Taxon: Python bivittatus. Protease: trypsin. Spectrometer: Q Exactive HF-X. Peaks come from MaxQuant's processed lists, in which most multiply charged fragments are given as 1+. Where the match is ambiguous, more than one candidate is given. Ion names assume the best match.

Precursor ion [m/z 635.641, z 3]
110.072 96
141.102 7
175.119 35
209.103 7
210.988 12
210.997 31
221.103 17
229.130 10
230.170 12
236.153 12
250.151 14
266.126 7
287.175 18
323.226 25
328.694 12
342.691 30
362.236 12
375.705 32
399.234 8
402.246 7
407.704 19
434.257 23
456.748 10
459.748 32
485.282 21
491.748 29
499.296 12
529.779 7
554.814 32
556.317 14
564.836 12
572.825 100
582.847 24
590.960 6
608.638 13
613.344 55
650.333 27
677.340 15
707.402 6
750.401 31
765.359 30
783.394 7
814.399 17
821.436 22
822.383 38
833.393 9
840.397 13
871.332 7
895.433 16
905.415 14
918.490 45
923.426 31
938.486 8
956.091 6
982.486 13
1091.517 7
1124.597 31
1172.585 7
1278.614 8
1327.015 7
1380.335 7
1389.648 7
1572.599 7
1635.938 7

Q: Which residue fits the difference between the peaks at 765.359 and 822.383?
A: The gap comes to 57.024. The residue that fits is glycine (G), residue mass 57.021.

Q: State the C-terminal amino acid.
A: It is arginine (R).

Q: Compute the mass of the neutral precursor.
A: 1903.901 Da [(m/z − 1.00728) × 3].

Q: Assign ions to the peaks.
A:
mz,ion
175.12,y1 +R
402.25,y3 +NL
677.34,y5 +QM(+15.99)
814.40,y6 +H
407.70,y6^2
982.49,y8 +PA
491.75,y8^2
434.26,b1 +(+304.21)-E
650.33,b3 +ES
765.36,b4 +N(+0.98)
822.38,b5 +G
923.43,b6 +T
1091.52,b8 +PA
485.28,y4-64
613.34,y5-64
750.40,y6-64
375.71,y6-64^2
821.44,y7-64
918.49,y8-64
459.75,y8-64^2
1278.61,y12-64
905.42,b6-18
895.43,a6
110.07,imm(H)

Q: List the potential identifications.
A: {"(+304.21)-EESN(+0.98)GTPAHQM(+15.99)NLR": "98%"}